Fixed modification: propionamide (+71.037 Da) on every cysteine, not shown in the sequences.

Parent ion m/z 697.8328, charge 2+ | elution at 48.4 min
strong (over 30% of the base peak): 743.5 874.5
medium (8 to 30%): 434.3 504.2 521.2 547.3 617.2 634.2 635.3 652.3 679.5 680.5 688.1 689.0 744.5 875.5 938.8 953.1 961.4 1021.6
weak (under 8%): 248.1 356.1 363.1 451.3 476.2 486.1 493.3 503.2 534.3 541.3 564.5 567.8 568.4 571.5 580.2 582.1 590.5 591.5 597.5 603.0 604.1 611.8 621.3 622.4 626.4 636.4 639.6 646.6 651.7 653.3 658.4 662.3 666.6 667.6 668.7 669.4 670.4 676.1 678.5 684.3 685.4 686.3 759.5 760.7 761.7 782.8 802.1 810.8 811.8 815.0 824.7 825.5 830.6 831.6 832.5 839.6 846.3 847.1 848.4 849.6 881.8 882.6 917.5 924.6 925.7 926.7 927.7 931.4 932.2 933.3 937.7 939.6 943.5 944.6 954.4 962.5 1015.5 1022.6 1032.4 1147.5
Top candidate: GDSNFMPVIADTK (99%)
Mods: none; Theoretical neutral mass: 1393.6548 Da; Mass error: -2.7 ppm; Backbone bonds with an ion: 7 of 12; Precursor neutral mass: 1393.651 Da; Order taken from the database: G1-N4, P7-V8, T12-K13
Annotated peaks: y7 at 743.5, y8 at 874.5, b6-17 at 635.3, b6 at 652.3, b5 at 521.2, y9 at 1021.6, y4 at 434.3, b5-17 at 504.2, b9 at 961.4, b6-18 at 634.2, precursor-18^2 at 689.0, y8+i at 875.5, y7+i at 744.5, y5 at 547.3, b5-18 at 503.2, b11 at 1147.5, b8 at 848.4, y9+i at 1022.6, b10 at 1032.4, b6+i at 653.3, b9-18 at 943.5, b6-17+i at 636.4, y2 at 248.1, b9+i at 962.5, a5 at 493.3, b10-17 at 1015.5, b4-18 at 356.1

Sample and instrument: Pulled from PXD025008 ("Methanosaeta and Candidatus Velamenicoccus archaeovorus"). Sample details: run type: fraction series; organism: Methanosaeta and Candidatus Velamenicoccus archaeovorus (enrichment culture); material: cells; medium: methanogenic medium with limonene as carbon source; fraction: gel slice 10. Protease used: trypsin. For these measurements the instrument was LTQ Orbitrap Velos and fragmentation was done by CID. Fragments were measured at unit resolution, so match them within 0.5 m/z.